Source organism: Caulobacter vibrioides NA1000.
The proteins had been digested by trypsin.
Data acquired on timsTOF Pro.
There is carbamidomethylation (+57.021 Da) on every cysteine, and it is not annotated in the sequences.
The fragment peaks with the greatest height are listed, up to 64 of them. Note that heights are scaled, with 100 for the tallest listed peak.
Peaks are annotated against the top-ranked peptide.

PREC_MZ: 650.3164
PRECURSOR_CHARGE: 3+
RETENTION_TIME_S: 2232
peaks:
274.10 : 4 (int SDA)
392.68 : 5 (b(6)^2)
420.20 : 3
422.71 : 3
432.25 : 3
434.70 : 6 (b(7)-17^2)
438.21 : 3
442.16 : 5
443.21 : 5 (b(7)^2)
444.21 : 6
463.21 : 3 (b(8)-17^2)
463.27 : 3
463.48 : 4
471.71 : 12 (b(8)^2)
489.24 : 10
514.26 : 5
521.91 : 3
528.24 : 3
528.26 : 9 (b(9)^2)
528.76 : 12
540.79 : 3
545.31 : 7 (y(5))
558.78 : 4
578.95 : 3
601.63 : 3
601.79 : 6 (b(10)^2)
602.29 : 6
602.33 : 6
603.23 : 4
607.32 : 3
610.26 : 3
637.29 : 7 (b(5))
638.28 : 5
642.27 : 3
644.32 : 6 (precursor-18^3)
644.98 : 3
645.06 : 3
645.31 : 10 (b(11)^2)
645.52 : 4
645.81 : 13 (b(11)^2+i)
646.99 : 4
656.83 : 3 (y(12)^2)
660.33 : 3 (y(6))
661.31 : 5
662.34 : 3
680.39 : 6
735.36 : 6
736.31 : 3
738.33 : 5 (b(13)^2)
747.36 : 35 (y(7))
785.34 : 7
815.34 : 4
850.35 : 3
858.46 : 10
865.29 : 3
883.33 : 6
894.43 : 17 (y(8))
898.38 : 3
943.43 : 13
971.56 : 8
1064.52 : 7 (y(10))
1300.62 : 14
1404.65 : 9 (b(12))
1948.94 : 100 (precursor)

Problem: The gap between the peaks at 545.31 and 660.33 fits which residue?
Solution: Measured gap 115.02 versus residue mass 115.03: a match to aspartate (D).

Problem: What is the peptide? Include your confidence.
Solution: MRPDHFTGLFSDAALDR (0.99)

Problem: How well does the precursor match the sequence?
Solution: The computed m/z is 650.3160; the error is therefore +0.6 ppm.

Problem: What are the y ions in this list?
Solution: y5, y6, y7, y8, y10 and y12.

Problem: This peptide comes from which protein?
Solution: Uncharacterized protein (CCNA_02452, A0A0H3CC50), residues 1 to 17.

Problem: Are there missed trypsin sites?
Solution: It has none.